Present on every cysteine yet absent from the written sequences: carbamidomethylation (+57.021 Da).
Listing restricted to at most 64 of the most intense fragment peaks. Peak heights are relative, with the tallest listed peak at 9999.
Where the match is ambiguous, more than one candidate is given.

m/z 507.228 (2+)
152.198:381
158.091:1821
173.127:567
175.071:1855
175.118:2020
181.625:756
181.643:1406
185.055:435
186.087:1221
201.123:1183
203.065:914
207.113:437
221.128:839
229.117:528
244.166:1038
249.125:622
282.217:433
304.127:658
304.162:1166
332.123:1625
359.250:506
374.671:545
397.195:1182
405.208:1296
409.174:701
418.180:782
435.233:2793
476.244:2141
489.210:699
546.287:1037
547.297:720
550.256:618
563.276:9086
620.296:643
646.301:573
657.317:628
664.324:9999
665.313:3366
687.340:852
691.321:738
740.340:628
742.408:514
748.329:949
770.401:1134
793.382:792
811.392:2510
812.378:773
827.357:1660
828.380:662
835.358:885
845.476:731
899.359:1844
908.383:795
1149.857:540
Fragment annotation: 158.091 y1-NH3, 175.071 a2, 175.118 y1, 185.055 b2-H2O, 203.065 b2, 304.162 y2, 332.123 b3-H2O, 397.195 y7-H2O²⁺, 405.208 y3, 476.244 y4, 563.276 y5, 664.324 y6, 793.382 y7-H2O, 811.392 y7
Rank 1: DSFTSATER - very high, 99%
Modifications: none | Elemental formula: C41H64N12O18 | Matched intensity: 50% | Bond coverage: 7 of 8 | Protein match: Proteasome subunit beta type-6 (PRE7, P23724) | Position in protein: 205-213 | Protein's organism: Saccharomyces cerevisiae | Residues whose order the peaks leave open: D1-S2

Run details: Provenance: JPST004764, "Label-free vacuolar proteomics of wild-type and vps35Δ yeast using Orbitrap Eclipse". The analysed material came from Saccharomyces cerevisiae. The sample: strain: BY4741; material: isolated vacuoles; genotype: wild type; time: stationary phase. The peptides come from proteins digested with trypsin. The instrument was Orbitrap Eclipse, and the fragmentation method was HCD.